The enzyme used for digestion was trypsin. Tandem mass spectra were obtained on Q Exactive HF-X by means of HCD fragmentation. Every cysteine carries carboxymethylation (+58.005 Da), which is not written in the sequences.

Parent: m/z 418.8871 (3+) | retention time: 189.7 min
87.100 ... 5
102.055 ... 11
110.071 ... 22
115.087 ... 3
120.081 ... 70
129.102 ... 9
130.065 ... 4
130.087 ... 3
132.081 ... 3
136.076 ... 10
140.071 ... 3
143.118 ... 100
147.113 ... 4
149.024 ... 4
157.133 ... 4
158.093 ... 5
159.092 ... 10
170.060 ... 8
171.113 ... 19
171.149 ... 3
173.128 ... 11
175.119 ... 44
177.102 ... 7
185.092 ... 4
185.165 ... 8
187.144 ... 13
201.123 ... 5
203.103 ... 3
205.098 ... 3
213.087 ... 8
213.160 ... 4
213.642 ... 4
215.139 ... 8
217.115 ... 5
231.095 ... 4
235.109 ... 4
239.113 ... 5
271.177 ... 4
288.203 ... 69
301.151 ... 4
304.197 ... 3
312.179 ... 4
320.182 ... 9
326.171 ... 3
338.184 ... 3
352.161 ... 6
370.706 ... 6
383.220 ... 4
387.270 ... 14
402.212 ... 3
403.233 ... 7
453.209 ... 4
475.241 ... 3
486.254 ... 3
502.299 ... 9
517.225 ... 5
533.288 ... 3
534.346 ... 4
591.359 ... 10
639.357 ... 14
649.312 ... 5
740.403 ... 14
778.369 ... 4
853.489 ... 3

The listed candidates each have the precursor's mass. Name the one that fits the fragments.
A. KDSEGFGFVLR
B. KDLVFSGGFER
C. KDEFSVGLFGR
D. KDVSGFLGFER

Final answer: A, KDSEGFGFVLR. In terms of matched b and y ions, the counts are 5 for A, 1 for B, 1 for C and 1 for D.

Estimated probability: 0.99
What each peak is:
  175.119 y1+
  288.203 y2+
  387.270 y3+
  591.359 y5+
  517.225 b5+
  158.093 y1-NH3+
  271.177 y2-NH3+
  102.055 Imm-E
  120.081 Imm-F
Probable co-eluting peptide: GLETLTHVDLR [z=3] - b2+ 171.113, y3+ 403.233, y4+ 502.299, y5+ 639.357, y6+ 740.403, y7+ 853.489